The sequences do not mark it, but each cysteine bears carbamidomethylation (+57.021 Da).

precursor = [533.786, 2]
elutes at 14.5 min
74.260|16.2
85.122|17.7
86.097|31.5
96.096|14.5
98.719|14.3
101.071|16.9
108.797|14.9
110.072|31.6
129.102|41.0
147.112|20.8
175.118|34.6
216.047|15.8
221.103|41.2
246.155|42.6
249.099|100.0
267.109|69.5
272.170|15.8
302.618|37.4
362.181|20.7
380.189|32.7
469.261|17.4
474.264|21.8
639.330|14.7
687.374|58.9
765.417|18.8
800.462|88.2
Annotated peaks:
y1 +R	175.118
y2 +A	246.155
y4 +VE	474.264
y6 +NV	687.374
y7 +L	800.462
y8^2 +H	469.261
b2 +EH	267.109
b3 +L	380.189
b2-18	249.099
b3-18	362.181
immonium L/I	86.097
immonium H	110.072
Potential peptides: {"EHLNVVEAR": "99%"}
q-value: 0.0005 | Source protein: D-xylose 1-dehydrogenase (NADP(+), D-xylono-1,5-lactone-forming) (ASPBRDRAFT_31884, A0A1L9UEB3) | Protein positions: 224-232 | Taxon: Aspergillus brasiliensis | Order not fixed by the main ion series: N4-V5, V6-E7

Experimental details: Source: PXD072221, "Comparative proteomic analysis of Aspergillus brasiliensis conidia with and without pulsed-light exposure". Biological source: Aspergillus brasiliensis CBS 101740. Conditions of this sample: strain: CBS 101740; material: conidia; treatment: pulsed light; dose: 1.24 J/cm2. Digestion enzyme: trypsin. Run on Q Exactive HF.